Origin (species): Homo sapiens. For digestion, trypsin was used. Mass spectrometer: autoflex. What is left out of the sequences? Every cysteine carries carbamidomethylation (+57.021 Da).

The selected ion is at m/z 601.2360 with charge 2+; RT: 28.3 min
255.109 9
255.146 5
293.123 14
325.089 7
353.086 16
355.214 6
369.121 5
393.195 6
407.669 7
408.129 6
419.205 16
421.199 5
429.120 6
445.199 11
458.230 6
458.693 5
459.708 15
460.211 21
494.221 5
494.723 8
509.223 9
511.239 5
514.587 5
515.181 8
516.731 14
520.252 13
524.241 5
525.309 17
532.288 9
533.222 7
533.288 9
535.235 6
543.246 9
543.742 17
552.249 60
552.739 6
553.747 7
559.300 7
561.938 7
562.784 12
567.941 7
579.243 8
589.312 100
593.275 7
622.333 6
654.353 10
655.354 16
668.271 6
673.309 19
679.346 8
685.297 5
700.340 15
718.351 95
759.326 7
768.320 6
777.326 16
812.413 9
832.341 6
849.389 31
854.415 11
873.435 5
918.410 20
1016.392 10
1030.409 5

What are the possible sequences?
ANS(+79.97)MEGLM(+15.99)PR
P(correct): 0.99
Not ruled out: -

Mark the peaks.
589.31 is y5+, 718.35 is y6+, 552.25 is p-H3PO4++, 849.39 is y7+, 918.41 is y8-H3PO4+, 525.31 is y5-CH4SO+, 353.09 is b3+, 419.21 is y3+, 459.71 is y8-H3PO4++, 700.34 is y6-H2O+, 516.73 is y9-H3PO4++, 1016.39 is y8+, 654.35 is y6-CH4SO+, 255.11 is b3-H3PO4+, 532.29 is y4+, 515.18 is b5-H3PO4+, 325.09 is a3+, 685.30 is b7-H3PO4+, 255.15 is y2-NH3+

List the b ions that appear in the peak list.
b3.

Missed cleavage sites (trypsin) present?
No missed cleavages.